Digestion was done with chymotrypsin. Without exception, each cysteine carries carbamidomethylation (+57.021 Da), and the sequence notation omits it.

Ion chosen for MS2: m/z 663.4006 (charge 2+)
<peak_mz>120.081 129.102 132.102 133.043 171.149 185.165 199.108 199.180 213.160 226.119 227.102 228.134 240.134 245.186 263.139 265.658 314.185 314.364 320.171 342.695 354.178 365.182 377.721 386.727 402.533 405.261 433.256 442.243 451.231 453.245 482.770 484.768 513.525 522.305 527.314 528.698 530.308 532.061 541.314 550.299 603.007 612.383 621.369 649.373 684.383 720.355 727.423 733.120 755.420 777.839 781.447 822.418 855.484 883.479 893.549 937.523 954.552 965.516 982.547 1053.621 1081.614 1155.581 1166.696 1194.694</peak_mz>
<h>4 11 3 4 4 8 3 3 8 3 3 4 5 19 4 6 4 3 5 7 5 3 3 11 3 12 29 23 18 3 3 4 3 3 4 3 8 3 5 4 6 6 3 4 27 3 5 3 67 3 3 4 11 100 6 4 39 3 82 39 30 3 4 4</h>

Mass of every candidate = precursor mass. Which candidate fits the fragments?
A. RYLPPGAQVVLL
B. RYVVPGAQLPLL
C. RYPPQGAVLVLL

A = RYLPPGAQVVLL. In terms of matched b and y ions, the counts are 15 for A, 6 for B and 7 for C.

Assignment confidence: very strong, 99%
Assigned peaks: y1 (132.102), internal-VL-CO (185.165), internal-VL (213.160), internal-PGA (226.119), internal-QV (228.134), y2 (245.186), b2 (320.171), b6^2+ (342.695), internal-PGAQ (354.178), a3 (405.261), b3 (433.256), b8^2+ (442.243), internal-PPGAQ (451.231), internal-PGAQV (453.245), b9-H2O^2+ (482.770), b4 (530.308), b10^2+ (541.314), internal-PPGAQV (550.299), b6 (684.383), a7 (727.423), b7 (755.420), a8 (855.484), b8 (883.479), y9 (893.549), a9 (954.552), b9-NH3 (965.516), b9 (982.547), a10 (1053.621), b10 (1081.614), b11 (1194.694)